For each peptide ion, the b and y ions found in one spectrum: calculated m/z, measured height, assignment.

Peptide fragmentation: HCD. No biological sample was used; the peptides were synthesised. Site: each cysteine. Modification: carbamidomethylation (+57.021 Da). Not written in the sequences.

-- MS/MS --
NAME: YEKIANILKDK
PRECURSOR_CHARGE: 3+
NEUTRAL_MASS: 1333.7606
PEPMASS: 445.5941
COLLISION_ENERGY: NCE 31
#1 147.113|55 <y1>
#2 252.163|10 <y4^2+>
#3 262.140|60 <y2>
#4 293.113|31 <b2>
#5 308.705|7 <y5^2+>
#6 360.190|5 <b6^2+>
#7 365.727|5 <y6^2+>
#8 390.235|62 <y3>
#9 401.245|10 <y7^2+>
#10 421.208|7 <b3>
#11 457.787|17 <y8^2+>
#12 503.319|100 <y4>
#13 521.835|76 <y9^2+>
#14 534.292|14 <b4>
#15 586.356|40 <y10^2+>
#16 594.835|10 <b10^2+>
#17 605.329|14 <b5>
#18 616.403|26 <y5>
#19 719.372|31 <b6>
#20 730.446|17 <y6>
#21 801.483|36 <y7>
#22 832.456|12 <b7>
#23 914.567|24 <y8>

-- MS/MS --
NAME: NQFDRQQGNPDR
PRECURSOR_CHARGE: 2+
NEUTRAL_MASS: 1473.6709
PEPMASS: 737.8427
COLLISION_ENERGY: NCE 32
#1 175.119|99 <y1>
#2 243.109|16 <b2>
#3 387.199|23 <y3>
#4 390.177|4 <b3>
#5 485.744|100 <y8^2+>
#6 558.263|16 <y5>
#7 661.305|9 <b5>
#8 686.322|12 <y6>
#9 814.380|14 <y7>
#10 974.444|5 <b8>
#11 1088.487|27 <b9>
#12 1300.567|65 <b11>

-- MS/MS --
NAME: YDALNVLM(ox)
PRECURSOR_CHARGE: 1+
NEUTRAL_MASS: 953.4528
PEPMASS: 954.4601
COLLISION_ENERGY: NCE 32
#1 166.053|48 <y1>
#2 279.098|50 <b2>
#3 279.137|90 <y2>
#4 350.135|100 <b3>
#5 378.206|7 <y3>
#6 463.219|22 <b4>
#7 492.249|6 <y4>
#8 577.262|45 <b5>
#9 676.330|54 <b6>
#10 789.414|8 <b7>

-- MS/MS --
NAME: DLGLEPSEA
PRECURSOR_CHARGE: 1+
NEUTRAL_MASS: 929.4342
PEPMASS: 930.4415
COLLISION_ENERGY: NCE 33
#1 219.098|8 <y2>
#2 229.118|14 <b2>
#3 286.140|64 <b3>
#4 306.130|20 <y3>
#5 399.224|12 <b4>
#6 403.182|100 <y4>
#7 528.266|5 <b5>
#8 532.225|3 <y5>

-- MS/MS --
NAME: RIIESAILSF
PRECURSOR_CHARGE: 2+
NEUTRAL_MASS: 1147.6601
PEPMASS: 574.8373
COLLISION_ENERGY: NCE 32
#1 166.086|34 <y1>
#2 253.118|47 <y2>
#3 335.698|3 <b6^2+>
#4 366.202|3 <y3>
#5 392.240|3 <b7^2+>
#6 492.298|3 <b9^2+>
#7 512.319|2 <b4>
#8 599.351|4 <b5>
#9 670.388|49 <b6>
#10 783.472|100 <b7>
#11 896.556|53 <b8>
#12 983.588|13 <b9>

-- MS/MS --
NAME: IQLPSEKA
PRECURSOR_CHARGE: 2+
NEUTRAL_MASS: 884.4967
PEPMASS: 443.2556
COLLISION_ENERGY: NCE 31
#1 218.150|22 <y2>
#2 242.150|100 <b2>
#3 266.142|13 <y5^2+>
#4 355.234|13 <b3>
#5 434.225|9 <y4>
#6 531.277|85 <y5>
#7 644.361|50 <y6>
#8 772.420|19 <y7>

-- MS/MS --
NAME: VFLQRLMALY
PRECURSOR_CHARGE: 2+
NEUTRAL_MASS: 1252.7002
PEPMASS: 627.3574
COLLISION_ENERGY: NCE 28
#1 182.081|38 <y1>
#2 247.144|25 <b2>
#3 295.165|32 <y2>
#4 360.228|3 <b3>
#5 366.202|5 <y3>
#6 379.240|3 <b6^2+>
#7 444.760|5 <b7^2+>
#8 480.278|21 <b8^2+>
#9 497.243|1 <y4>
#10 504.289|3 <y8^2+>
#11 536.820|4 <b9^2+>
#12 644.388|6 <b5>
#13 757.472|11 <b6>
#14 766.428|8 <y6>
#15 888.512|32 <b7>
#16 894.487|21 <y7>
#17 959.549|100 <b8>
#18 1007.571|52 <y8>
#19 1072.634|49 <b9>
#20 1154.639|8 <y9>